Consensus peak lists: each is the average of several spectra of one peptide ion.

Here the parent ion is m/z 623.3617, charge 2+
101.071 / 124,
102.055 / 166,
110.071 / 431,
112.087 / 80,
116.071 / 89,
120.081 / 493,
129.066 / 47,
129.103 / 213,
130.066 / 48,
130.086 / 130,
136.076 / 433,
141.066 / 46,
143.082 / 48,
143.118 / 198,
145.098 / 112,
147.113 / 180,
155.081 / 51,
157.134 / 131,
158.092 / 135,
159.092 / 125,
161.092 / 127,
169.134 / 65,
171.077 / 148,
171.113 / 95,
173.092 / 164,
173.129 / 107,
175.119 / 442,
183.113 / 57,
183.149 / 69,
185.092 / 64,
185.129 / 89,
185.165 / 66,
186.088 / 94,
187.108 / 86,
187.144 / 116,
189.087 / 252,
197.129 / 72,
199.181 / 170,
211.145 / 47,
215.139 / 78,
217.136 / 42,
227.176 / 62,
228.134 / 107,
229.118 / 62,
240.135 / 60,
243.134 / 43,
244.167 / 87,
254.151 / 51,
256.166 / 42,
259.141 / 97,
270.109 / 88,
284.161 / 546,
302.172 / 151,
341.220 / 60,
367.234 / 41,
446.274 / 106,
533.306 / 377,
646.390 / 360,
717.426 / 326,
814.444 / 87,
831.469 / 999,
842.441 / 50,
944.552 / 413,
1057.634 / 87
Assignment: TSLINAISGLTR (firm, 99%)
Intensity explained: 60%; Protein: Molybdenum import ATP-binding protein ModC (modC, P09833); Position in protein: 38-49; Species: Escherichia coli; Residues the ladder does not order: T1-S2, G9-T11
Identified fragments:
| m/z | ion |
|---|---|
| 112.087 | immonium R-NH3 |
| 143.118 | internal GL-CO |
| 157.134 | internal AI-CO |
| 158.092 | y1-NH3 |
| 161.092 | a2 |
| 171.077 | b2-H2O |
| 171.113 | internal GL |
| 175.119 | y1 |
| 185.129 | internal AI |
| 186.088 | internal NA |
| 187.144 | internal LT-CO |
| 189.087 | b2 |
| 197.129 | internal LT-H2O |
| 199.181 | internal LI-CO |
| 215.139 | internal LT |
| 227.176 | internal LI |
| 228.134 | internal IN |
| 259.141 | y2-NH3 |
| 284.161 | b3-H2O |
| 302.172 | b3 |
| 341.220 | internal LIN |
| 446.274 | y4 |
| 533.306 | y5 |
| 646.390 | y6 |
| 717.426 | y7 |
| 814.444 | y8-NH3 |
| 831.469 | y8 |
| 944.552 | y9 |
| 1057.634 | y10 |

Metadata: Taxonomy: Escherichia coli. The spectra were recorded with HCD fragmentation.